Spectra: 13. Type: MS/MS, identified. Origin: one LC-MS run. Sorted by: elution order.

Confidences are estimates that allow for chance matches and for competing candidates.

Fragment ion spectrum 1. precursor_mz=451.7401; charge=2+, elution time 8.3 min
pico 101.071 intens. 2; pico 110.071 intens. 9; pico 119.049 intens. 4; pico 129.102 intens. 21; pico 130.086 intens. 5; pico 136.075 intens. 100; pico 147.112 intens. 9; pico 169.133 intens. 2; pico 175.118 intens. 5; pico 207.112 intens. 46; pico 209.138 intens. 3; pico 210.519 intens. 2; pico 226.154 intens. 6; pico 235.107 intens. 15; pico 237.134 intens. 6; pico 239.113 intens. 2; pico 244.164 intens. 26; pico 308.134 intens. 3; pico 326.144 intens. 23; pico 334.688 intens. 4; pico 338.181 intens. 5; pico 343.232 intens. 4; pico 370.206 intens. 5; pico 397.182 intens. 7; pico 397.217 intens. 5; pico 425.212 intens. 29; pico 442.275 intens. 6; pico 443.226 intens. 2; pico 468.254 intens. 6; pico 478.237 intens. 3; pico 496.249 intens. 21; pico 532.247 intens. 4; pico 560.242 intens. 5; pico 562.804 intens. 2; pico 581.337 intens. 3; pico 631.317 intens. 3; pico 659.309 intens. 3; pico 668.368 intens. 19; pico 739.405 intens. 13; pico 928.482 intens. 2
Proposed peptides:
1) YASTHVPK (confident)
Mass error: -0.1 ppm | Precursor neutral mass: 901.466 Da
Peak labels:
y1: 147.112
y2: 244.164
y3: 343.232
y5: 581.337
y6: 668.368
y6(2+): 334.688
y7: 739.405
y7(2+): 370.206
b2: 235.107
b5: 560.242
b6: 659.309
y1-H2O: 129.102
y1-NH3: 130.086
y2-H2O: 226.154
a2: 207.112
a5: 532.247
a6: 631.317
prec-NH3(2+): 443.226
HV-CO internal: 209.138
HV internal: 237.134
TH internal: 239.113
STH-H2O internal: 308.134
STH internal: 326.144
THV internal: 338.181
ASTH internal: 397.182
STHV internal: 425.212
H immonium: 110.071
Y immonium: 136.075

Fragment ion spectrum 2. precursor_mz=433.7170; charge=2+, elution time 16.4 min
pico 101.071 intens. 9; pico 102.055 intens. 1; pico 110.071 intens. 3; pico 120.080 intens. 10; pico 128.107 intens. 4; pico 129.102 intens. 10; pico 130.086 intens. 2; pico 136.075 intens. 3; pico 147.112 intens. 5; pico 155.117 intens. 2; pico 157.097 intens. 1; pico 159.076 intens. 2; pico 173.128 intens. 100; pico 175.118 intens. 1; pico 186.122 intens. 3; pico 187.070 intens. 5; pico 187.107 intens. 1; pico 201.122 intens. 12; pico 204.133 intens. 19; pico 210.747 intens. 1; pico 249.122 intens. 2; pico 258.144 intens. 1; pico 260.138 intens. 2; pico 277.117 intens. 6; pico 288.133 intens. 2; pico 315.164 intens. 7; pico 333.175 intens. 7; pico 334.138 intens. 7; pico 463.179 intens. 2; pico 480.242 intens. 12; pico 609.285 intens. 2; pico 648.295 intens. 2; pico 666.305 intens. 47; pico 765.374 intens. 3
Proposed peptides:
1) TVGEFEGK (confident)
Mass error: +1.5 ppm | Precursor neutral mass: 865.419 Da
Peak labels:
y1: 147.112
y2: 204.133
y3: 333.175
y4: 480.242
y5: 609.285
y6: 666.305
y7: 765.374
b2: 201.122
b3: 258.144
y1-H2O: 129.102
y1-NH3: 130.086
y2-H2O: 186.122
y2-NH3: 187.107
y3-H2O: 315.164
y6-H2O: 648.295
a2: 173.128
VG internal: 157.097
GE-CO internal: 159.076
GE internal: 187.070
EF-CO internal: 249.122
EF internal: 277.117
GEF internal: 334.138
GEFE internal: 463.179
E immonium: 102.055
F immonium: 120.080

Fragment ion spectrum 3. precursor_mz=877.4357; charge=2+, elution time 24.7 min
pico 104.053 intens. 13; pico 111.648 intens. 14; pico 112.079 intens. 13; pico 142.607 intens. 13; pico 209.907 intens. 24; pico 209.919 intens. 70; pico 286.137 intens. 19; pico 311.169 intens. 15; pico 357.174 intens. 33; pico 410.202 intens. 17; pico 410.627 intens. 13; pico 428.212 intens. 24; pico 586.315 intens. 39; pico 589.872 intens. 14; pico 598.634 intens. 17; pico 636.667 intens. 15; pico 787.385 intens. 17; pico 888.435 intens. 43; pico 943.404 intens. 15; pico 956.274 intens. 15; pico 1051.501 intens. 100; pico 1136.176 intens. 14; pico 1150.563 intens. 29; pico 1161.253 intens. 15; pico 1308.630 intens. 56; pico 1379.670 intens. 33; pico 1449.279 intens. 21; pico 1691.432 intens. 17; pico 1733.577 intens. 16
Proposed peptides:
1) TTTAAGTVYTSNPNEVK (fairly confident)
Mass error: +2.2 ppm | Precursor neutral mass: 1752.857 Da
Peak labels:
y5: 586.315
y7: 787.385
y8: 888.435
y9: 1051.501
y10: 1150.563
y12: 1308.630
y13: 1379.670
b3-H2O: 286.137
b4-H2O: 357.174
b5-H2O: 428.212

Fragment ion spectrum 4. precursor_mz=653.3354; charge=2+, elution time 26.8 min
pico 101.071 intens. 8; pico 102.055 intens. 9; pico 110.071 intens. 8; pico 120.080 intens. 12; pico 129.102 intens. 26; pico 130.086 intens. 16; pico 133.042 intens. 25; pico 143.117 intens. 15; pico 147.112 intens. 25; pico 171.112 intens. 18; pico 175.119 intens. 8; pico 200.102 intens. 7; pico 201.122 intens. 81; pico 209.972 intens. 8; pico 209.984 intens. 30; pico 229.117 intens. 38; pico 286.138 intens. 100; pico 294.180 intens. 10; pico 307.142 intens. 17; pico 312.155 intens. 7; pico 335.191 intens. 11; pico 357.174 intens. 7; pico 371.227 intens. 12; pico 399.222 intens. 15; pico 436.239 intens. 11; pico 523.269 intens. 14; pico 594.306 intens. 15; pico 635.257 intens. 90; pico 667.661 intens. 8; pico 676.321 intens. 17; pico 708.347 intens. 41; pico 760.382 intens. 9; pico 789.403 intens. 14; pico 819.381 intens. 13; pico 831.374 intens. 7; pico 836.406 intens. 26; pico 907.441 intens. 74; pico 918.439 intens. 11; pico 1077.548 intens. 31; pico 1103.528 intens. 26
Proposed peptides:
1) DLGLAQNASTSTK (confident)
Mass error: -0.7 ppm | Precursor neutral mass: 1304.656 Da
Peak labels:
y1: 147.112
y3: 335.191
y4: 436.239
y5: 523.269
y6: 594.306
y7: 708.347
y8: 836.406
y9: 907.441
y11: 1077.548
b2: 229.117
b3: 286.138
b4: 399.222
y1-H2O: 129.102
y1-NH3: 130.086
y8-NH3: 819.381
a2: 201.122
a4: 371.227
LG-CO internal: 143.117
LG internal: 171.112
AQ internal: 200.102
Q immonium: 101.071

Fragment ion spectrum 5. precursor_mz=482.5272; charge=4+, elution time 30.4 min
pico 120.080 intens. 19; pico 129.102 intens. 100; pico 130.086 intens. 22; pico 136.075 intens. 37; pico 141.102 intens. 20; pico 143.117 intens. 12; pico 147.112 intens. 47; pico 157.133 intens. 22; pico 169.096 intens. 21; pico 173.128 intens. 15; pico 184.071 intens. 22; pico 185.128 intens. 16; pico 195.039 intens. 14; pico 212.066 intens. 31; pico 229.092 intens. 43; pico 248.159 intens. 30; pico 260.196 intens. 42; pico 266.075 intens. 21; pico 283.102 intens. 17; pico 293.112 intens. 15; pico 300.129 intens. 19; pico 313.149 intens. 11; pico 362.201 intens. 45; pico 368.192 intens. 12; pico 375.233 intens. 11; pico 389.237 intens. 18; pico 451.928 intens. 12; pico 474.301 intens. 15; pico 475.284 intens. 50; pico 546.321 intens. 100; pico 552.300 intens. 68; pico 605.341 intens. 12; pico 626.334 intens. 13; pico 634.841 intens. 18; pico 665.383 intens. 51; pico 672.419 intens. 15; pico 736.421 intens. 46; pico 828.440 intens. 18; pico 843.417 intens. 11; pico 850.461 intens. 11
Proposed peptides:
1) KDLKDDIKPASGLALNTK (fairly confident)
Mass error: +0.6 ppm | Precursor neutral mass: 1926.080 Da
Peak labels:
y1: 147.112
y2: 248.159
y3: 362.201
y4: 475.284
y5: 546.321
b7: 828.440
b12(2+): 634.841
y1-H2O: 129.102
y1-NH3: 130.086
b12-NH3(2+): 626.334
PASG internal: 313.149

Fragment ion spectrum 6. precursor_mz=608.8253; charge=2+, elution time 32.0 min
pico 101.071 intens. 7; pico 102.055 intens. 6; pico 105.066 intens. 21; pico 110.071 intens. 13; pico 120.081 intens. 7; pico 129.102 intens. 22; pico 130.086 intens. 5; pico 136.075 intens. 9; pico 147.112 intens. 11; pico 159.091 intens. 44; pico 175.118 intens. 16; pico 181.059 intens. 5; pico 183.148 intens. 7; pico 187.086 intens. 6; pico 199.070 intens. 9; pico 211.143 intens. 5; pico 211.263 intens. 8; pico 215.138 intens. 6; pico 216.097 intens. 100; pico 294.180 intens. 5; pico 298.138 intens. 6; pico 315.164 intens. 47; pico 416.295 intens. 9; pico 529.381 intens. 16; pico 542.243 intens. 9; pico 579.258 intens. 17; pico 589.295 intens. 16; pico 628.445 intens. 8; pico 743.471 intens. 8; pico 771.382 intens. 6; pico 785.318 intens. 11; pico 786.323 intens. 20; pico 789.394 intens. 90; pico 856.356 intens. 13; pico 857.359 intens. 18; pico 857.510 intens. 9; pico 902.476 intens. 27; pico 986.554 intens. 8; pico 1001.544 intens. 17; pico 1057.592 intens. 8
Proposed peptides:
1) SQVLPISDETK (confident)
Mass error: +1.1 ppm | Precursor neutral mass: 1215.636 Da
Peak labels:
y1: 147.112
y5: 579.258
y7: 789.394
y8: 902.476
y9: 1001.544
b2: 216.097
b3: 315.164
y1-H2O: 129.102
y1-NH3: 130.086
y7-H2O: 771.382
b2-NH3: 199.070
b3-NH3: 298.138
LP-CO internal: 183.148
LP internal: 211.143
PISDE internal: 542.243
Q immonium: 101.071
E immonium: 102.055

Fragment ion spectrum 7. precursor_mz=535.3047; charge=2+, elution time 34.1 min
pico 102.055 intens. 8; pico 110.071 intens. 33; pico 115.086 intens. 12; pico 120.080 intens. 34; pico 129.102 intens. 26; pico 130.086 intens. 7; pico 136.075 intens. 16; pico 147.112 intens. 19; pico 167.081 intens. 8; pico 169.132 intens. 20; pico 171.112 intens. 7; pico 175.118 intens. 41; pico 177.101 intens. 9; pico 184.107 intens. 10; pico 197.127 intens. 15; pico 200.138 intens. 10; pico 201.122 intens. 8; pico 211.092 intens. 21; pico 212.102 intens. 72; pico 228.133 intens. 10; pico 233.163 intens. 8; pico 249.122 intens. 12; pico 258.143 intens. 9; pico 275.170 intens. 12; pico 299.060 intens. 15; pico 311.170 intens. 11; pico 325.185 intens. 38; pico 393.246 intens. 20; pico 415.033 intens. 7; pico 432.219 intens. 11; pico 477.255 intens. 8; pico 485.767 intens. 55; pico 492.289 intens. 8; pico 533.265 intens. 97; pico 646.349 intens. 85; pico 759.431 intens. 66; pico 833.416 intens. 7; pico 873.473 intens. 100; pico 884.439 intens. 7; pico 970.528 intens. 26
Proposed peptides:
1) VPNLLTQER (confident)
Mass error: +2.0 ppm | Precursor neutral mass: 1068.595 Da
Peak labels:
y1: 175.118
y3: 432.219
y4: 533.265
y5: 646.349
y6: 759.431
y7: 873.473
y8: 970.528
y8(2+): 485.767
b2: 197.127
b3: 311.170
y8-NH3(2+): 477.255
a2: 169.132
PN-CO internal: 184.107
NL-CO internal: 200.138
PN internal: 212.102
NL internal: 228.133
PNL internal: 325.185
E immonium: 102.055

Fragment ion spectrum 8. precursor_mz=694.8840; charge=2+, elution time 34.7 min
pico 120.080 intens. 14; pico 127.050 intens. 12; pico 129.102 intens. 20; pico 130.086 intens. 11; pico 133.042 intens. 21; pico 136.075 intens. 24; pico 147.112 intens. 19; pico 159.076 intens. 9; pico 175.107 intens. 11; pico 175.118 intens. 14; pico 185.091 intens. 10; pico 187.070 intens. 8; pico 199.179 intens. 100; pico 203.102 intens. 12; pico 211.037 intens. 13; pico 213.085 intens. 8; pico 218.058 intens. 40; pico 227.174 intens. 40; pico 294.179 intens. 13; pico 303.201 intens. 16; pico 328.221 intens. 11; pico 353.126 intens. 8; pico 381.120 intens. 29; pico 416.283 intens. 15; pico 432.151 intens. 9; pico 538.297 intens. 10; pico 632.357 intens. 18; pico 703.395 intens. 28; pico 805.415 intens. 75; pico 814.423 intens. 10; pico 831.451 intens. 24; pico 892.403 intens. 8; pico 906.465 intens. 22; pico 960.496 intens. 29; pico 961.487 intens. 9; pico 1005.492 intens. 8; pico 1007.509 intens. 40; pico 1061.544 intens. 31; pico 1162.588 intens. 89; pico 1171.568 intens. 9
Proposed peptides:
1) IITTEQASEIGVK (confident)
Mass error: -1.7 ppm | Precursor neutral mass: 1387.753 Da
Peak labels:
y1: 147.112
y3: 303.201
y4: 416.283
y6: 632.357
y7: 703.395
y8: 831.451
y9: 960.496
y10: 1061.544
y11: 1162.588
b2: 227.174
b3: 328.221
y1-H2O: 129.102
y1-NH3: 130.086
y8-NH3: 814.423
a2: 199.179
AS internal: 159.076
TT-CO internal: 175.107
TT-H2O internal: 185.091
TT internal: 203.102

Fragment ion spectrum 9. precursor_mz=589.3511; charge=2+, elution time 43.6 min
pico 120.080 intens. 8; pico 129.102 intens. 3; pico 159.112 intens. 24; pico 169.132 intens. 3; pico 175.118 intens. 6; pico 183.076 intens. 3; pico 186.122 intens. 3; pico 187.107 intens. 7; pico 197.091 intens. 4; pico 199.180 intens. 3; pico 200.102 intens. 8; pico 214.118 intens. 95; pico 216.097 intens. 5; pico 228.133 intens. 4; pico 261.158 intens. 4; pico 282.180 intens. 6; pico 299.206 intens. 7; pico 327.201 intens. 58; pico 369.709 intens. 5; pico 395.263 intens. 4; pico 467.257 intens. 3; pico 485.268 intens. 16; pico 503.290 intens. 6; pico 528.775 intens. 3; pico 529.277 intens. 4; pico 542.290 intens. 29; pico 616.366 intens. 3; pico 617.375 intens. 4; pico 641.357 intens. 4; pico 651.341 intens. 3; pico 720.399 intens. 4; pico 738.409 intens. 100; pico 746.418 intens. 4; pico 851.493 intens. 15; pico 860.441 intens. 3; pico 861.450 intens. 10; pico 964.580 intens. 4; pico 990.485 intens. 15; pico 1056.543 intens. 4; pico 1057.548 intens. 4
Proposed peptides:
1) VNIIPVGPPGSK (confident)
Mass error: +0.8 ppm | Precursor neutral mass: 1176.688 Da
Peak labels:
y5: 485.268
y6: 542.290
y7: 641.357
y8: 738.409
y8(2+): 369.709
y9: 851.493
y10: 964.580
b2: 214.118
b3: 327.201
y1-H2O: 129.102
y5-H2O: 467.257
y8-H2O: 720.399
b2-NH3: 197.091
a2: 186.122
a3: 299.206
NI internal: 228.133

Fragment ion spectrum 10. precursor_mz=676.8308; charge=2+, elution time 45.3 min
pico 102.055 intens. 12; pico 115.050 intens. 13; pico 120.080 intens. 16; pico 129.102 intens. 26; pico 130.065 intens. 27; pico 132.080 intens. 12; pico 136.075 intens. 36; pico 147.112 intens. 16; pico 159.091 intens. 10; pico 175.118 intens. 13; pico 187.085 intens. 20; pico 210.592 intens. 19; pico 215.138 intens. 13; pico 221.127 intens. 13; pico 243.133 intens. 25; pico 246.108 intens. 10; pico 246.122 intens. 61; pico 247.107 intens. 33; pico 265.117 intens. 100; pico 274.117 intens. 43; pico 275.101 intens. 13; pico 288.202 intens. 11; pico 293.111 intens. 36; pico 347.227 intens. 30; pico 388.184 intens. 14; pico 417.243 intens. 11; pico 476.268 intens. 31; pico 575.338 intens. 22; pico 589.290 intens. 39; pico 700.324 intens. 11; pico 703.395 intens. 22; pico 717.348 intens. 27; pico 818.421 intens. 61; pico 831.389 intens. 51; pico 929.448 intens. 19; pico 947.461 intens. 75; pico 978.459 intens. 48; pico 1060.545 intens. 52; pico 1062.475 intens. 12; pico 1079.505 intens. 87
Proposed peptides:
1) EYLEDQVESLK (confident)
Mass error: -2.7 ppm | Precursor neutral mass: 1351.647 Da
Peak labels:
y1: 147.112
y3: 347.227
y4: 476.268
y5: 575.338
y6: 703.395
y7: 818.421
y8: 947.461
y9: 1060.545
b2: 293.111
y1-H2O: 129.102
y8-H2O: 929.448
b2-H2O: 275.101
b3-H2O: 388.184
a1: 102.055
a2: 265.117
LE-CO internal: 215.138
LE internal: 243.133
Y immonium: 136.075

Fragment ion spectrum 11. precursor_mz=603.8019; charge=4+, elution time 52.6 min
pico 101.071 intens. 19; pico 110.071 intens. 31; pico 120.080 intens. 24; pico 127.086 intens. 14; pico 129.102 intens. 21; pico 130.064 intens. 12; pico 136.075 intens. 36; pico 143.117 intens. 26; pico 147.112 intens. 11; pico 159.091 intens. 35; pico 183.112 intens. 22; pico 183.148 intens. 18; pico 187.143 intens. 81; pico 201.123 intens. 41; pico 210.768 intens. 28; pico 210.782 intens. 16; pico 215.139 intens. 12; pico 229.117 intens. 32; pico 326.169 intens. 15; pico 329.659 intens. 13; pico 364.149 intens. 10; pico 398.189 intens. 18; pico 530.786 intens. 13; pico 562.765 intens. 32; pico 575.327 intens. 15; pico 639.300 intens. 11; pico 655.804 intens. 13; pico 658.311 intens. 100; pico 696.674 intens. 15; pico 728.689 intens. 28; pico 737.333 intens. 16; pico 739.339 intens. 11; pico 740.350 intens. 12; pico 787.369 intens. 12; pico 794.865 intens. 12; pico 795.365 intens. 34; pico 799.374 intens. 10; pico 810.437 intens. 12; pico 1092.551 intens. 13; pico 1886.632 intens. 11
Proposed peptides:
1) LDPLDKGTVYWSELHPEEAGR (fairly confident)
Mass error: +1.1 ppm | Precursor neutral mass: 2411.178 Da
Peak labels:
y6: 658.311
y6(2+): 329.659
y7: 795.365
y7(2+): 398.189
y10(2+): 562.765
y11(2+): 655.804
y12(2+): 737.333
y19(3+): 728.689
b2: 229.117
b3: 326.169
a2: 201.123
H immonium: 110.071
Y immonium: 136.075
W immonium: 159.091

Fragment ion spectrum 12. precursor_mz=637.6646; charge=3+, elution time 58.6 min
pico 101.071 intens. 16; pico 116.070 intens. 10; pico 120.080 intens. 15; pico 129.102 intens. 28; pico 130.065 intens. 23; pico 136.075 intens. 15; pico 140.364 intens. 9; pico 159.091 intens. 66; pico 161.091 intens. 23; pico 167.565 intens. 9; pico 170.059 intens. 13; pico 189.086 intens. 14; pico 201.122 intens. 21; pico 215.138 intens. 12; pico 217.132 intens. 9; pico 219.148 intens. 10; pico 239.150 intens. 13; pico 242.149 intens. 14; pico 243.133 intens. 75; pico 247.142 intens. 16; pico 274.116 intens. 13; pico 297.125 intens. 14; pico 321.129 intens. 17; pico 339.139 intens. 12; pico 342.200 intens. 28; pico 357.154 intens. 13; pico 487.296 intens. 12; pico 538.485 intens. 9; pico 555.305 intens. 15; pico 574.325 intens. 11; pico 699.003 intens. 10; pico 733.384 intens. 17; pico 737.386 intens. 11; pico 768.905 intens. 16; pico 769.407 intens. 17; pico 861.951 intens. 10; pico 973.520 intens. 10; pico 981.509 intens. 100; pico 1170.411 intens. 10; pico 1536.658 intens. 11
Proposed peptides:
1) TSWADLQKPFYSGLAAR (confident)
Mass error: +1.7 ppm | Precursor neutral mass: 1909.972 Da
Peak labels:
y5: 487.296
y6: 574.325
y7: 737.386
y9: 981.509
y10(2+): 555.305
y13(2+): 733.384
y14(2+): 768.905
y15(2+): 861.951
b2: 189.086
b3-H2O: 357.154
a2: 161.091
LQ internal: 242.149
SW internal: 274.116
Q immonium: 101.071
F immonium: 120.080
Y immonium: 136.075
W immonium: 159.091
y14(2+) M+1: 769.407

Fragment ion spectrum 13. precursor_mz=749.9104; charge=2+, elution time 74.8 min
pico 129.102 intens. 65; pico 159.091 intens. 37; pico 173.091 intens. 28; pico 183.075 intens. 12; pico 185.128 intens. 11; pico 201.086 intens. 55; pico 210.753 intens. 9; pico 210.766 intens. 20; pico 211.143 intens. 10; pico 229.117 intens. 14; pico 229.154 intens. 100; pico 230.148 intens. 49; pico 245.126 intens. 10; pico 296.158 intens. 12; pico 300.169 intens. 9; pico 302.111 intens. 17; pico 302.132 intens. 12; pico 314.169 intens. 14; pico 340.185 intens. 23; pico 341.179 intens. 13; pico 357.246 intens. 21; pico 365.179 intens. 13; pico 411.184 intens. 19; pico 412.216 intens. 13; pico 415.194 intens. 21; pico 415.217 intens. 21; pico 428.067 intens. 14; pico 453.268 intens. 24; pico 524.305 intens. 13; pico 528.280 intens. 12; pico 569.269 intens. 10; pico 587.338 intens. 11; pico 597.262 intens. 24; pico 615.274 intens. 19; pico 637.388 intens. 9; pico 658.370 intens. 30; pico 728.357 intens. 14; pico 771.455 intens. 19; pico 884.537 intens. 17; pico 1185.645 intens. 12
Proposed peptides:
1) EALDWLIAETKPL (confident)
Mass error: -1.1 ppm | Precursor neutral mass: 1497.806 Da
Peak labels:
y2: 229.154
y3: 357.246
y5: 587.338
y6: 658.370
y7: 771.455
y8: 884.537
y10: 1185.645
b2: 201.086
b3: 314.169
b5: 615.274
b6: 728.357
y2-H2O: 211.143
b2-H2O: 183.075
b3-H2O: 296.158
b4-H2O: 411.184
b5-H2O: 597.262
a2: 173.091
AL internal: 185.128
LD internal: 229.117
TK internal: 230.148
WL internal: 300.169
DW internal: 302.111
AET internal: 302.132
LDW internal: 415.194
IAET internal: 415.217
LDWL internal: 528.280
W immonium: 159.091

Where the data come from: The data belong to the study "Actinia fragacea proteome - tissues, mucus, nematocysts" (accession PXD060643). The specimen is from Actinia fragacea. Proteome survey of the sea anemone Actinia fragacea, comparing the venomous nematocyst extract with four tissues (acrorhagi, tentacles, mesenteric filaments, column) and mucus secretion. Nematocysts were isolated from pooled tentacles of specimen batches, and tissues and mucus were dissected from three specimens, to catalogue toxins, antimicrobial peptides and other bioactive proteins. Experimental condition: extract: SDT buffer protein extract, trypsin digest. The digest was prepared with trypsin. Instrument | Q Exactive HF.